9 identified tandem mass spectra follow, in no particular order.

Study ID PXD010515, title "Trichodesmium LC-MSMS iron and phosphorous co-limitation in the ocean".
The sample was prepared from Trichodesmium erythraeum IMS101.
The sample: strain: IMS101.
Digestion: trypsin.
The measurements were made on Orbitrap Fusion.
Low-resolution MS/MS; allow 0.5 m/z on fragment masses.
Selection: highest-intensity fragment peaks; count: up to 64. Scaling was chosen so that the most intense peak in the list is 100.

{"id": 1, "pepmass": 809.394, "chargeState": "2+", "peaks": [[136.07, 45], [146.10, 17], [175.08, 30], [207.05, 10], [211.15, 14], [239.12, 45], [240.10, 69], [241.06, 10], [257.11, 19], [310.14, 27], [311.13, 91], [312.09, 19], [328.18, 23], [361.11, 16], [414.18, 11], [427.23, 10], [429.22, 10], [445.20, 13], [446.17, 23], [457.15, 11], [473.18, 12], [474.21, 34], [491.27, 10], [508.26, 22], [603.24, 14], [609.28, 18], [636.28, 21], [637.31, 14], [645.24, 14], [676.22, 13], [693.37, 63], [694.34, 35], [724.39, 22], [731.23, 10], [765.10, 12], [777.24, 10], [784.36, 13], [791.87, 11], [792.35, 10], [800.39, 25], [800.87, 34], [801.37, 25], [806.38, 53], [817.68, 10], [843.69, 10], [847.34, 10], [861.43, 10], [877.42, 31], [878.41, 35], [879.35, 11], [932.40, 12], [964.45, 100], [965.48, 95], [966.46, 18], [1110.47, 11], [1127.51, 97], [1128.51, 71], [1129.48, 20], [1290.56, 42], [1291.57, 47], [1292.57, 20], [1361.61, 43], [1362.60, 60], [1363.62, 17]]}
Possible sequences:
#1 QQAYYSALGQFWR [confident, 99%]
What each peak is: y1 175.08, y2 361.11, y3 508.26, y4 636.28, y5 693.37, y6 806.38, y7 877.42, y8 964.45, y9 1127.51, y10 1290.56, y11 1361.61, b2 257.11, b3 328.18, b4 491.27, b10 1110.47, y5-NH3 676.22, b2-H2O 239.12, b2-NH3 240.10, b3-H2O 310.14, b3-NH3 311.13, b4-H2O 473.18, a7 784.36, prec-H2O^2+ 800.39, immonium Y 136.07, y5 isotope 694.34, y9 isotope 1128.51

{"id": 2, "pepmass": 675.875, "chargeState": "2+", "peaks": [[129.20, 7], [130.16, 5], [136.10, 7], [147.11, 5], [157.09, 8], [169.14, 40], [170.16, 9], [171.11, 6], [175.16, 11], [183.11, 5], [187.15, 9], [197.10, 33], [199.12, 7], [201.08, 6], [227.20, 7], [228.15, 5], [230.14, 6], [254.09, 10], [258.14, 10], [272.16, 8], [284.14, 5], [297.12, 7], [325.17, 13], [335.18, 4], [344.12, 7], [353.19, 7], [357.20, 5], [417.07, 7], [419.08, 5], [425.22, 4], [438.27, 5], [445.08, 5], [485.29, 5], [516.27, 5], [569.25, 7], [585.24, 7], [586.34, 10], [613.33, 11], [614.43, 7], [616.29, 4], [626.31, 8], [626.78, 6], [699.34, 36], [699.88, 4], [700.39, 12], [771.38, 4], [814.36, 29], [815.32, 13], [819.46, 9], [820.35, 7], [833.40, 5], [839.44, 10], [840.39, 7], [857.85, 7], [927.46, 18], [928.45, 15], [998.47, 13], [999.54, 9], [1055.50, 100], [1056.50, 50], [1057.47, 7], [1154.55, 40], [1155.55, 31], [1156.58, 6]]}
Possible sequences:
#1 VPVGALDITFYR [confident, 99%]
What each peak is: y1 175.16, y3 485.29, y4 586.34, y5 699.34, y6 814.36, y7 927.46, y8 998.47, y9 1055.50, y10 1154.55, y11^2+ 626.31, b2 197.10, b4 353.19, y1-H2O 157.09, y4-NH3 569.25, b4-H2O 335.18, a2 169.14, a4 325.17, immonium Y 136.10, y6 isotope 815.32, y8 isotope 999.54, y9 isotope 1056.50, y10 isotope 1155.55

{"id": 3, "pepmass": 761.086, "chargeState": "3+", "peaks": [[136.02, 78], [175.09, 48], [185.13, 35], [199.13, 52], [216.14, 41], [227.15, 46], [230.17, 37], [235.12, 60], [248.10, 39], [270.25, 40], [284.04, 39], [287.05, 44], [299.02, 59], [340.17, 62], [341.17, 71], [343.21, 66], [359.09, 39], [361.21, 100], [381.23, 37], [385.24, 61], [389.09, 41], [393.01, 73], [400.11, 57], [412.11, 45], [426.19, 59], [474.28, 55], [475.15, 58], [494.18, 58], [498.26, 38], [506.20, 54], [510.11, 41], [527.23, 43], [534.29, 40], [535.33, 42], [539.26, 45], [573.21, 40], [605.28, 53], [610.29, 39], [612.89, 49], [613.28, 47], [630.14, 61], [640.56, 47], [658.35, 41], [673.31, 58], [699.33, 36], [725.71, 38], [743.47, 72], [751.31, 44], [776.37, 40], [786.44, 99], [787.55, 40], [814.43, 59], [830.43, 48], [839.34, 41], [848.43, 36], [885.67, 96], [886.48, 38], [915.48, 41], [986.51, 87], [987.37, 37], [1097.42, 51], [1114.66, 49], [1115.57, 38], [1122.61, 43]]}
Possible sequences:
#1 VYNDLFSSLQQTVAQILLTK [fairly confident, 90%]
What each peak is: y2 248.10, y3 361.21, y4 474.28, y7 786.44, y8 885.67, y9 986.51, y10 1114.66, b5 605.28, b7 839.34, b12^2+ 699.33, a2 235.12, immonium Y 136.02, y7 isotope 787.55, y8 isotope 886.48, y9 isotope 987.37, y10 isotope 1115.57

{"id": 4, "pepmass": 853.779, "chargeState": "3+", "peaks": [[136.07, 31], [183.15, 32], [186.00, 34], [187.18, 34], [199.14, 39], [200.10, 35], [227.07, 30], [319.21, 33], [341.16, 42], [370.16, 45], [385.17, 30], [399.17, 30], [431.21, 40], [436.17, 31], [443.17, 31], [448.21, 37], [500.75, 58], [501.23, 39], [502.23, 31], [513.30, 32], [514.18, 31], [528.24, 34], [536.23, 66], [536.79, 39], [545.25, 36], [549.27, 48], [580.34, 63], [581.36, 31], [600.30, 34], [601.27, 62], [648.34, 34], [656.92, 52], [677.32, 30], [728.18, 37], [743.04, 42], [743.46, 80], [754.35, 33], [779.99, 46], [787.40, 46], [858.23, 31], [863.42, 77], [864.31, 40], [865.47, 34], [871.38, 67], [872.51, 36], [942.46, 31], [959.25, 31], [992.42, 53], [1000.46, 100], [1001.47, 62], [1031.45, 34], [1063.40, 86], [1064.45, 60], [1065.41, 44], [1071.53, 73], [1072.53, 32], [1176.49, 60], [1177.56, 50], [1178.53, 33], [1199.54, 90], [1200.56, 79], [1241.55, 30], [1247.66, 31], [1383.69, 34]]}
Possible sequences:
#1 NVRPIYQEAQLAIAEWQTETAK [confident, 99%]
What each peak is: y3 319.21, y4 448.21, y5 549.27, y6 677.32, y7 863.42, y8 992.42, y9 1063.40, y10 1176.49, y11 1247.66, b3 370.16, b5 580.34, b6 743.46, b7 871.38, b7^2+ 436.17, b8 1000.46, b8^2+ 500.75, b9 1071.53, b9^2+ 536.23, b10 1199.54, b10^2+ 600.30, b11^2+ 656.92, b12 1383.69, b16^2+ 942.46, immonium Y 136.07, b5 isotope 581.36, y7 isotope 864.31, b7 isotope 872.51, b8 isotope 1001.47, y9 isotope 1064.45, b9 isotope 1072.53, y10 isotope 1177.56, b10 isotope 1200.56

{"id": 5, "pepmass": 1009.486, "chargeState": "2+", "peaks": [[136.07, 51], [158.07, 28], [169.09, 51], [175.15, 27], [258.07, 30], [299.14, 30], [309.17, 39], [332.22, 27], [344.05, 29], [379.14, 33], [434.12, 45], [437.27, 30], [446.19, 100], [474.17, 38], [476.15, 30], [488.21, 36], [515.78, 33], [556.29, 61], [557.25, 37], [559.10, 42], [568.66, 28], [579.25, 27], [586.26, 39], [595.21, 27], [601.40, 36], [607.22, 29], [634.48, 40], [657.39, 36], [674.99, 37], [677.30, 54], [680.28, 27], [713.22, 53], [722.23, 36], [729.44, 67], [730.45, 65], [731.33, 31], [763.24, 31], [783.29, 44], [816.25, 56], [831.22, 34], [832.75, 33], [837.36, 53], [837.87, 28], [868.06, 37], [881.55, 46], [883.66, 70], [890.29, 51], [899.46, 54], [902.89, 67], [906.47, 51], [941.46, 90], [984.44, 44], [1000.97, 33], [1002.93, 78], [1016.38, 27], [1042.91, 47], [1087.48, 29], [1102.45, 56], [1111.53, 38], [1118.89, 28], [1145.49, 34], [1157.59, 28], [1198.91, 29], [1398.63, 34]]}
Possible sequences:
#1 MVAGDFNGDGIPDLAVPSSR [fairly confident, 90%]
What each peak is: y1 175.15, y4 446.19, y7 729.44, y9 941.46, y11 1111.53, y11^2+ 556.29, b5 474.17, y1-NH3 158.07, y3-NH3 332.22, b9-NH3 890.29, b12-NH3 1157.59

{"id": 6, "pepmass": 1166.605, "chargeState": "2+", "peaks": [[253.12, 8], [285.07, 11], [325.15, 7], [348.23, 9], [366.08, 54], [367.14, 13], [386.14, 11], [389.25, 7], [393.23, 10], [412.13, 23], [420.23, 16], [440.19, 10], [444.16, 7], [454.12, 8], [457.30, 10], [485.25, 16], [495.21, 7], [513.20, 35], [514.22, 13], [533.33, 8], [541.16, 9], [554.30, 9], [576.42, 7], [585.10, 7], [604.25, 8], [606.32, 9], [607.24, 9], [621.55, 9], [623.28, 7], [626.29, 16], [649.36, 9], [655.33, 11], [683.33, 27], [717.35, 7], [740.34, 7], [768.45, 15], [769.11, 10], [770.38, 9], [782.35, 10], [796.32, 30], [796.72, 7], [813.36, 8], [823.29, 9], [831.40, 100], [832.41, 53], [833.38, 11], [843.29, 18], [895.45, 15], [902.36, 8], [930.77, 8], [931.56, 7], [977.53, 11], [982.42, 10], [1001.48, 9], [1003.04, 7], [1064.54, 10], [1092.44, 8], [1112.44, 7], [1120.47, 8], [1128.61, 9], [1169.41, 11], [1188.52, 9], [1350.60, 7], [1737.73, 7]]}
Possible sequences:
#1 IDHFLGLVSYWAVPQGETTAK [confident, 99%]
What each peak is: y4 420.23, y6 606.32, y8 831.40, y10 1001.48, y12 1350.60, y14^2+ 769.11, b3 366.08, b4 513.20, b5 626.29, b6 683.33, b7 796.32, b8 895.45, b9 982.42, y7-NH3 717.35, y8-H2O 813.36, b3-H2O 348.23, b4-H2O 495.21, a4 485.25, a6 655.33, a7 768.45, b3 isotope 367.14, b4 isotope 514.22, y8 isotope 832.41

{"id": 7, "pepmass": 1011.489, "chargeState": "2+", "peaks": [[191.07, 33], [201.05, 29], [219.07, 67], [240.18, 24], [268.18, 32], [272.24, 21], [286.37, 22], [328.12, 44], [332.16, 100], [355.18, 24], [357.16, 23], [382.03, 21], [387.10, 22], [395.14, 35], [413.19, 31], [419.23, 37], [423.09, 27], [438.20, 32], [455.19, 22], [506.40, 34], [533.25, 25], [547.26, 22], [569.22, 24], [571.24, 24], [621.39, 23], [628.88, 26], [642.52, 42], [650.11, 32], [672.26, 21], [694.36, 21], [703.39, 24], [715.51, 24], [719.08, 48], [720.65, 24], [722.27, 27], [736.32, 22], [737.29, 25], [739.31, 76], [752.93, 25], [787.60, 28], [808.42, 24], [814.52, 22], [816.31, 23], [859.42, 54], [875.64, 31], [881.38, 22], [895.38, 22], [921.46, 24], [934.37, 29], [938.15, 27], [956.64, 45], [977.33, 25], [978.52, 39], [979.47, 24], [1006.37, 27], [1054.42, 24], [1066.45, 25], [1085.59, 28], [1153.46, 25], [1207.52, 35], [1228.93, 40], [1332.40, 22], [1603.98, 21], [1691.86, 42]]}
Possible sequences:
#1 M(+15.99)AISGGSAGGYTTLC(+57.02)ALTFK [fairly confident, 90%]
What each peak is: y3 395.14, y6 739.31, y9 1054.42, y19^2+ 938.15, b2 219.07, b3 332.16, b4 419.23, b6 533.25, y6-NH3 722.27, y11-H2O^2+ 628.88, y14-H2O^2+ 736.32, b2-H2O 201.05, a2 191.07

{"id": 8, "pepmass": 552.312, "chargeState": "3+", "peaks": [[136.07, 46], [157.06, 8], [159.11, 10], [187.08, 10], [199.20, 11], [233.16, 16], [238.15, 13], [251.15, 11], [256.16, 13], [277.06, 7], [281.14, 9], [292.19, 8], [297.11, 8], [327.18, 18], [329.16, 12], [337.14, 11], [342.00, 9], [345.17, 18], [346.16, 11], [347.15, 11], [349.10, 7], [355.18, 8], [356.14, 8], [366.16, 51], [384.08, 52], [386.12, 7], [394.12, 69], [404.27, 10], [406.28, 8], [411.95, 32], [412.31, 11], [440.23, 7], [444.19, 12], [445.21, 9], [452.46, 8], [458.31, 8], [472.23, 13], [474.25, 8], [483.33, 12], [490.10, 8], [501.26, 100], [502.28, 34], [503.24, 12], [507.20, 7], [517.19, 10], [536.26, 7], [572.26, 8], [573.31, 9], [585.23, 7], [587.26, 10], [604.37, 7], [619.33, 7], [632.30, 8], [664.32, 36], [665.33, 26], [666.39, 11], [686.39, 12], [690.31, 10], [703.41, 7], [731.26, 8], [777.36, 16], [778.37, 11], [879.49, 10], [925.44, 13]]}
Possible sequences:
#1 ILYQGGVFLYPGTVK [confident, 99%]
What each peak is: y4 404.27, y5 501.26, y5^2+ 251.15, y6 664.32, y7 777.36, b6 632.30, b7 731.26, b7^2+ 366.16, y3-H2O 329.16, y4-H2O 386.12, y5-H2O 483.33, a2 199.20, a6 604.37, immonium Y 136.07, y5 isotope 502.28

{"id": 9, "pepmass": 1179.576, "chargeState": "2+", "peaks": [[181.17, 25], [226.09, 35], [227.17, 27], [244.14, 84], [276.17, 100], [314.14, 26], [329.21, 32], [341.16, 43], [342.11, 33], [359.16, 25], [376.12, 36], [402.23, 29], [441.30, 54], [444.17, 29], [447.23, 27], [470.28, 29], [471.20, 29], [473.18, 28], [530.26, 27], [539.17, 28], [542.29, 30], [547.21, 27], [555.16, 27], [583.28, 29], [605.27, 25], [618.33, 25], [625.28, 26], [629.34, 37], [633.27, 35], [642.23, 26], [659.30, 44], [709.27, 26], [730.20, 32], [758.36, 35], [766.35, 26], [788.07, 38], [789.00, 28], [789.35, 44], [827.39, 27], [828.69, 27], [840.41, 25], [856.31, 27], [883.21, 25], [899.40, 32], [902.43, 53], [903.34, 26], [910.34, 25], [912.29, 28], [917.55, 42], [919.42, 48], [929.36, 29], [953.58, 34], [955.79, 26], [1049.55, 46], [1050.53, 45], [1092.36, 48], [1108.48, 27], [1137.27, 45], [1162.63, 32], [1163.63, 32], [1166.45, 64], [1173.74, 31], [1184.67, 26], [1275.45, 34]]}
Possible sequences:
#1 FQYQTNDWLLFGSETNGLPK [fairly confident, 90%]
What each peak is: y2 244.14, y6 629.34, y7 758.36, y9 902.43, y10 1049.55, y11 1162.63, y14^2+ 789.35, b2 276.17, y2-H2O 226.09, y8-H2O 827.39, a4 539.17, y9 isotope 903.34